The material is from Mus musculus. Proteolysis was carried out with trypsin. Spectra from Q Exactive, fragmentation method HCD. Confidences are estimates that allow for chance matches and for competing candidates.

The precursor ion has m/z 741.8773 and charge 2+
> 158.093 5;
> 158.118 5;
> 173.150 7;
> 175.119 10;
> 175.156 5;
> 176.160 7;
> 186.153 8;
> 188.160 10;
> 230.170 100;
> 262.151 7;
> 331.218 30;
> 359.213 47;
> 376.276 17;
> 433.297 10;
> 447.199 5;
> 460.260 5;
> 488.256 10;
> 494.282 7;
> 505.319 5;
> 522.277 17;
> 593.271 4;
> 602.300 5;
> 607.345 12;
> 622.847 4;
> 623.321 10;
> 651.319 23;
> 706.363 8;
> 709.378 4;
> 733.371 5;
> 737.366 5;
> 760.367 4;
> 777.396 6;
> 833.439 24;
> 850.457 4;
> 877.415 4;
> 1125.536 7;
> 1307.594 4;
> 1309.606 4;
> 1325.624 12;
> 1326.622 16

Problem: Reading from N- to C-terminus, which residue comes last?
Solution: K, that is, lysine.

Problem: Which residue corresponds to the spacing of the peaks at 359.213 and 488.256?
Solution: It works out to 129.043, which fits glutamate (E) (residue mass 129.043).

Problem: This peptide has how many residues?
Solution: Peptide length = 8 residues.

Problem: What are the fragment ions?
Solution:
376.276: y(1)
505.319: y(2)
359.213: b(1)
488.256: b(2)
602.300: b(3)
760.367: b(5)
706.363: y(3)-NH3
331.218: a(1)
460.260: a(2)
733.371: precursor-NH3^2
230.170: cleaved tag

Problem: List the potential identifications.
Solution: [+229.1629]-EENGTW[+31.9898]EK[+229.1629] 90%

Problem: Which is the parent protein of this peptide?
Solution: Protein SEC13 homolog (Sec13, Q9D1M0), residues 88 to 95.